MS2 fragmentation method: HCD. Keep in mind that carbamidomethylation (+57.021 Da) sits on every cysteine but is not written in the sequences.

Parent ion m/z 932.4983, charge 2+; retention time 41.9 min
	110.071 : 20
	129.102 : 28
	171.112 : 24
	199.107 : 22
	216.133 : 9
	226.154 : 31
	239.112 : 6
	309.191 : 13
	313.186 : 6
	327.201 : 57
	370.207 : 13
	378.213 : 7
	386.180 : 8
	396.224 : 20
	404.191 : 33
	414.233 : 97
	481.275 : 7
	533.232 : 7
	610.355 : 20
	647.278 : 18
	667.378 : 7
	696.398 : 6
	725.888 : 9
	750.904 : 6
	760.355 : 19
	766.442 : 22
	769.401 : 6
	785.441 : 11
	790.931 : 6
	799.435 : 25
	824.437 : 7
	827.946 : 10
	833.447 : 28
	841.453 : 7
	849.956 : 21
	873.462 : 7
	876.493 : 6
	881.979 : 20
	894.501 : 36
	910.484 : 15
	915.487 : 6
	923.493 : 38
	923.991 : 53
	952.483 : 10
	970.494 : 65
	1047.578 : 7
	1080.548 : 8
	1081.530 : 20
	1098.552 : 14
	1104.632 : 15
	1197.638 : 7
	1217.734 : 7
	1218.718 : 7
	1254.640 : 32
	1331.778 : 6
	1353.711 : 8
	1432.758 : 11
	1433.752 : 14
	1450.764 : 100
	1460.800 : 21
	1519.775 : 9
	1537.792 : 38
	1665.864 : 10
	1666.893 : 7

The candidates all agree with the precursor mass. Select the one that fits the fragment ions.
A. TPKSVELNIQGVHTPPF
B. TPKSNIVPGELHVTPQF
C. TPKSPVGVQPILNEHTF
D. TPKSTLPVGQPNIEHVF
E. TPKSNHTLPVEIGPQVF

Answer: C
In terms of matched b and y ions, the counts are 11 for A, 14 for B, 25 for C, 12 for D and 11 for E.

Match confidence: very strong
Labelled peaks: 1450.764 -> y13, 414.233 -> b4, 970.494 -> y8, 327.201 -> b3, 923.991 -> precursor-NH3²⁺, 1537.792 -> y14, 923.493 -> precursor-H2O²⁺, 894.501 -> b9, 404.191 -> y3, 1254.640 -> y11, 226.154 -> internal-PK, 833.447 -> y15²⁺, 799.435 -> b15²⁺, 171.112 -> a2, 766.442 -> b8, 199.107 -> b2, 1460.800 -> b14, 849.956 -> b16²⁺, 1081.530 -> y9-NH3, 881.979 -> y16²⁺, 110.071 -> immonium H, 610.355 -> b6, 396.224 -> b4-H2O, 760.355 -> y6, 647.278 -> y5, 1104.632 -> b11, 1433.752 -> y13-H2O isotope, 1098.552 -> y9, 309.191 -> b3-H2O, 1432.758 -> y13-H2O, 952.483 -> y8-H2O, 1519.775 -> y14-H2O, 216.133 -> internal-KS, 725.888 -> y13²⁺, 1080.548 -> y9-H2O, 386.180 -> y3-H2O, 1353.711 -> y12, 824.437 -> y15-H2O²⁺, 533.232 -> y4, 667.378 -> b7, 841.453 -> b16-NH3²⁺, 481.275 -> internal-PVGVQ, 769.401 -> y14²⁺, 239.112 -> internal-HT, 876.493 -> b9-H2O, 790.931 -> b15-NH3²⁺, 313.186 -> internal-PKS